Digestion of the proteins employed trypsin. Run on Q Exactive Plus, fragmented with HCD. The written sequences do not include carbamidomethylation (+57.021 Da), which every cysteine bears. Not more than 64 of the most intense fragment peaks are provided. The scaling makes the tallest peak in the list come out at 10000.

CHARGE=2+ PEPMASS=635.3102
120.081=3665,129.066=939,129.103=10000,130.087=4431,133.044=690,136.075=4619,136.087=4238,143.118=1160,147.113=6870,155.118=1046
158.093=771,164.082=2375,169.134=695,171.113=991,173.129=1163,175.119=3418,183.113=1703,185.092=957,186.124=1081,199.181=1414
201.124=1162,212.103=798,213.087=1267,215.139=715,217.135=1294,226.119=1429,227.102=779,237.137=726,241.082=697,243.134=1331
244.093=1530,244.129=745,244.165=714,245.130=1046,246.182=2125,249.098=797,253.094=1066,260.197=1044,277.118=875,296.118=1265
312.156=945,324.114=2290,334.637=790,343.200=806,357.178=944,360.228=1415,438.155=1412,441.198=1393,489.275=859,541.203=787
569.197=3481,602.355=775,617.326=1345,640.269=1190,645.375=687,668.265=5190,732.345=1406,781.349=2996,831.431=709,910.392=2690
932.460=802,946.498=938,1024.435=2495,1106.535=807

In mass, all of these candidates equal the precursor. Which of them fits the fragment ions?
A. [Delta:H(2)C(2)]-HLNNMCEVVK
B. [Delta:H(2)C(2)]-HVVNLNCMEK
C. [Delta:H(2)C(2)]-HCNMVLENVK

Choose C, [Delta:H(2)C(2)]-HCNMVLENVK. b and y ion matches: 5 for A, 3 for B and 15 for C.

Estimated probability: 90%
Identified fragments: y1-H2O 129.103 | y1-NH3 130.087 | imm. C(cam) 133.044 | a1 136.087 | y1 147.113 | b1 164.082 | int LE-CO 215.139 | int LE 243.134 | int EN 244.093 | y2 246.182 | a2 296.118 | b2 324.114 | b5 2+ 334.637 | y3-NH3 343.200 | int LEN 357.178 | y3 360.228 | b3 438.155 | a4 541.203 | b4 569.197 | y5 602.355 | a5 640.269 | b5 668.265 | b6 781.349 | b7 910.392 | y8 946.498 | b8 1024.435 | y9 1106.535